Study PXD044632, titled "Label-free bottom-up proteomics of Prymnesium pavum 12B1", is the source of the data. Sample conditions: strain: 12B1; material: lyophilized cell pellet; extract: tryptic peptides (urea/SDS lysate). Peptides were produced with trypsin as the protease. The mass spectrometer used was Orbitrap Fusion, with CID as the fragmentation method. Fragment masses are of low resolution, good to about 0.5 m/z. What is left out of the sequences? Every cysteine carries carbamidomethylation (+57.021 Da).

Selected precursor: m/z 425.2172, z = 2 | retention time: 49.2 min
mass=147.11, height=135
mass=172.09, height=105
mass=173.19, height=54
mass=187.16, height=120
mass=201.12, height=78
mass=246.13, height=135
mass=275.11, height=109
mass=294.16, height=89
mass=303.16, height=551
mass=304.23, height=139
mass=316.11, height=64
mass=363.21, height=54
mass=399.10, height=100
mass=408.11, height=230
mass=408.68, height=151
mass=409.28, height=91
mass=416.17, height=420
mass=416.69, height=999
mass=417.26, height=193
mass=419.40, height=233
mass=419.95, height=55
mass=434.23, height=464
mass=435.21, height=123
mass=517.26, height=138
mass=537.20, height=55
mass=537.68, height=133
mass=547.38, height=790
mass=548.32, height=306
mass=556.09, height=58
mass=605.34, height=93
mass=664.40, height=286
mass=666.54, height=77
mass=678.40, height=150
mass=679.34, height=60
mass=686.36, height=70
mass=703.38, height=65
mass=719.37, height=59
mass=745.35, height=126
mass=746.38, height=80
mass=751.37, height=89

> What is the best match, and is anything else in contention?
#1 NGMIGMVK - 0.99

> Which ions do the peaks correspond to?
416.69 is precursor-H2O^2+, 547.38 is y5, 303.16 is b3, 434.23 is y4, 548.32 is y5 iso1, 678.40 is y6, 246.13 is y2, 147.11 is y1, 435.21 is y4 iso1, 275.11 is a3, 172.09 is b2, 399.10 is b4-NH3, 686.36 is b7-NH3, 703.38 is b7, 679.34 is y6 iso1

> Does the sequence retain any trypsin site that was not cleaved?
None present.

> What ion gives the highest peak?
m/z: 416.69 | Ion: precursor-H2O^2+ | Description: the whole peptide after loss of water